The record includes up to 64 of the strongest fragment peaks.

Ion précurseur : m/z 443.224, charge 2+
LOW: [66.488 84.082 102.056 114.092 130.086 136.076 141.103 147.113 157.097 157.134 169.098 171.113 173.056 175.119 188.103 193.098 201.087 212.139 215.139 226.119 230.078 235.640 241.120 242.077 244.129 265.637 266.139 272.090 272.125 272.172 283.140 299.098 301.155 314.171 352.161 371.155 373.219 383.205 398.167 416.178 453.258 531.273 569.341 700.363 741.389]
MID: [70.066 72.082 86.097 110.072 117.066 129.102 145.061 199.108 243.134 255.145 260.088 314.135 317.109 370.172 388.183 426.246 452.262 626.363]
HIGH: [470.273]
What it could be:
1. SGDGVPTPR | 0.99
Modifications: none
Elemental formula: C36H60N12O14
Share of listed intensity explained: 65%
From protein: ATP-dependent Clp protease ATP-binding subunit ClpX (clpX, A1B1H7)
Position in protein: 59-67
Taxon: Paracoccus denitrificans
Measured neutral mass: 884.433 Da
Peak assignments: 70.07: imm P, 72.08: imm V, 117.07: a2, 129.10: int(GV-CO), 145.06: b2, 157.10: int(GV), 171.11: int(PT-CO), 173.06: int(GD), 175.12: y1, 199.11: int(PT), 230.08: int(GDG), 235.64: y4(2+), 242.08: b3-H2O, 255.15: y2-NH3, 260.09: b3, 272.13: int(DGV), 272.17: y2, 299.10: b4-H2O, 317.11: b4, 373.22: y3, 388.18: a5, 398.17: b5-H2O, 416.18: b5, 452.26: y4-H2O, 470.27: y4, 569.34: y5, 626.36: y6, 741.39: y7

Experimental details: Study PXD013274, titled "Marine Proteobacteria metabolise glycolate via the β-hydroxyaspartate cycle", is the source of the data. Biological source: Paracoccus denitrificans PD1222. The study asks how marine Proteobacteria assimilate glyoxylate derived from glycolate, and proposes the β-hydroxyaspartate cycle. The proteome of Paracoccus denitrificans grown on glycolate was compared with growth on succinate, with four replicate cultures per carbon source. The sample: strain: PD1222; material: cells; time: mid-exponential phase; extract: SDS lysate, tryptic peptides (SP3). The enzyme used for digestion was trypsin. The measurements were made on Q Exactive.